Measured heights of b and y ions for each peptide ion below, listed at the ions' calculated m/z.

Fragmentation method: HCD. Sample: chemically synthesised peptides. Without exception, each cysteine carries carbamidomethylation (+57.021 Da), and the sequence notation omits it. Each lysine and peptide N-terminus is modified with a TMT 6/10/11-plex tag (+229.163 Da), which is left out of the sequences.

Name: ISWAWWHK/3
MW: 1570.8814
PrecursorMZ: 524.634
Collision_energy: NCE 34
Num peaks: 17
257.171 69 y_2++
343.254 6 b_1
350.211 27 y_3++
376.276 61 y_1
430.286 6 b_2
443.250 8 y_4++
478.769 2 y_5++
513.335 100 y_2
571.808 1 y_6++
598.814 3 b_7++
615.325 2 y_7++
616.366 14 b_3
687.403 63 b_4
699.414 24 y_3
873.482 39 b_5
885.493 2 y_4
1059.561 7 b_6

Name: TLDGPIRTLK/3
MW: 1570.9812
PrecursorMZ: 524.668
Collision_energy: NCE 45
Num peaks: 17
331.218 34 b_1
373.758 3 y_4++
376.276 48 y_1
444.302 24 b_2
478.826 2 y_6++
489.360 31 y_2
491.798 5 b_7++
507.337 84 y_7++
542.322 3 b_8++
559.329 100 b_3
564.851 2 y_8++
590.407 43 y_3
616.350 97 b_4
621.393 4 y_9++
713.403 4 b_5
826.487 7 b_6
1013.667 3 y_7

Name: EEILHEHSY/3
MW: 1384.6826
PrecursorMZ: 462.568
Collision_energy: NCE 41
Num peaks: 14
182.081 18 y_1
268.111 1 y_4++
269.113 6 y_2
359.213 32 b_1
406.172 8 y_3
426.245 4 b_5++
488.255 100 b_2
490.766 2 b_6++
559.296 1 b_7++
601.339 47 b_3
672.274 2 y_5
714.424 40 b_4
851.482 7 b_5
980.525 3 b_6

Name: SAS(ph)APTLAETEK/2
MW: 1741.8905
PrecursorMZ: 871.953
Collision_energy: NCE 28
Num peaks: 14
317.202 41 b_1
376.276 73 y_1
388.239 54 b_2
505.318 26 y_2
555.238 7 b_3
606.366 49 y_3
626.275 8 b_4
735.409 31 y_4
806.446 47 y_5
919.530 12 y_6
937.459 4 b_7
1117.630 100 y_8
1137.539 4 b_9
1188.667 47 y_9

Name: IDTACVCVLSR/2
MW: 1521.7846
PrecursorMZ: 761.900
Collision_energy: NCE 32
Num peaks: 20
175.119 49 y_1
262.151 10 y_2
343.254 66 b_1
375.235 7 y_3
458.281 99 b_2
474.303 7 y_4
559.329 18 b_3
630.366 23 b_4
634.334 13 y_5
733.403 18 y_6
790.397 30 b_5
889.465 27 b_6
893.433 12 y_7
964.470 25 y_8
1049.496 29 b_7
1065.518 100 y_9
1148.564 32 b_8
1180.545 89 y_10
1261.648 18 b_9
1348.680 20 b_10

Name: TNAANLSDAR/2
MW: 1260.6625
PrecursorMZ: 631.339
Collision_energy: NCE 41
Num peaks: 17
175.119 44 y_1
246.156 100 y_2
331.218 10 b_1
361.183 4 y_3
445.261 15 b_2
448.215 2 y_4
516.298 18 b_3
561.299 2 y_5
587.335 20 b_4
675.342 2 y_6
701.378 30 b_5
746.379 5 y_7
814.462 5 b_6
817.416 5 y_8
901.494 3 b_7
931.459 7 y_9
1016.521 14 b_8

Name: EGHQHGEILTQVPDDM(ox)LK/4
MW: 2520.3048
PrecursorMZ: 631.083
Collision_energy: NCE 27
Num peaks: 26
318.701 1 y_3++
376.215 1 y_4++
376.276 33 y_1
409.709 2 b_5++
410.886 2 b_9+++
438.220 2 b_6++
444.568 4 b_10+++
482.255 100 y_6++
487.255 2 b_11+++
489.360 17 y_2
502.741 11 b_7++
520.277 1 b_12+++
531.789 5 y_7++
553.293 2 b_3
559.283 24 b_8++
614.327 1 y_14+++
615.825 33 b_9++
636.395 5 y_3
666.349 14 b_10++
681.352 3 b_4
730.378 38 b_11++
751.422 4 y_4
779.912 20 b_12++
818.411 2 b_5
866.449 4 y_5
963.502 17 y_6

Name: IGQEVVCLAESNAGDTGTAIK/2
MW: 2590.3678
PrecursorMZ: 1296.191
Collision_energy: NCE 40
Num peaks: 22
343.254 39 b_1
376.276 100 y_1
400.276 24 b_2
489.360 36 y_2
528.334 34 b_3
560.397 21 y_3
657.377 97 b_4
661.445 8 y_4
718.466 23 y_5
756.445 73 b_5
819.514 40 y_6
855.514 50 b_6
934.541 7 y_7
991.562 15 y_8
1015.544 43 b_7
1062.599 12 y_9
1128.628 25 b_8
1176.642 6 y_10
1199.666 17 b_9
1263.674 11 y_11
1328.708 18 b_10
1415.740 6 b_11

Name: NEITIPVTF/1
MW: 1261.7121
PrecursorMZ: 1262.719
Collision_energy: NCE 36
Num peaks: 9
267.134 4 y_2
344.213 14 b_1
463.255 2 y_4
473.256 74 b_2
586.340 60 b_3
687.387 100 b_4
800.472 17 b_5
897.524 2 b_6
996.593 1 b_7

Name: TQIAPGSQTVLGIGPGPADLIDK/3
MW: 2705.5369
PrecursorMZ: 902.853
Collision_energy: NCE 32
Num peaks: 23
376.276 60 y_1
491.303 30 y_2
500.797 10 y_7++
572.361 20 b_3
577.835 70 y_9++
604.387 20 y_3
606.345 50 y_10++
643.398 100 b_4
717.471 20 y_4
832.498 20 y_5
884.504 20 b_7
1000.588 20 y_7
1012.562 20 b_8
1057.609 10 y_8
1113.610 20 b_9
1154.662 80 y_9
1211.683 60 y_10
1212.679 40 b_10
1325.763 20 b_11
1381.789 10 y_12
1382.784 30 b_12
1495.868 20 b_13
1552.890 20 b_14

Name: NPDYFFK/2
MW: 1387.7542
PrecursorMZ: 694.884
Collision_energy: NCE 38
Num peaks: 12
344.213 100 b_1
376.276 35 y_1
441.266 6 b_2
523.344 29 y_2
556.293 50 b_3
670.413 23 y_3
719.356 17 b_4
833.476 39 y_4
866.425 13 b_5
948.503 7 y_5
1013.493 5 b_6
1045.556 43 y_6

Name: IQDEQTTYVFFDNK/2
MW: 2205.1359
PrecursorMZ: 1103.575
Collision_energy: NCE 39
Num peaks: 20
343.254 80 b_1
376.276 47 y_1
471.313 31 b_2
490.319 100 y_2
586.340 81 b_3
605.346 21 y_3
715.382 35 b_4
752.414 25 y_4
843.441 31 b_5
899.482 39 y_5
944.489 14 b_6
998.551 18 y_6
1045.536 20 b_7
1161.614 9 y_7
1208.600 21 b_8
1262.662 7 y_8
1307.668 16 b_9
1363.710 4 y_9
1454.736 3 b_10
1716.832 4 b_12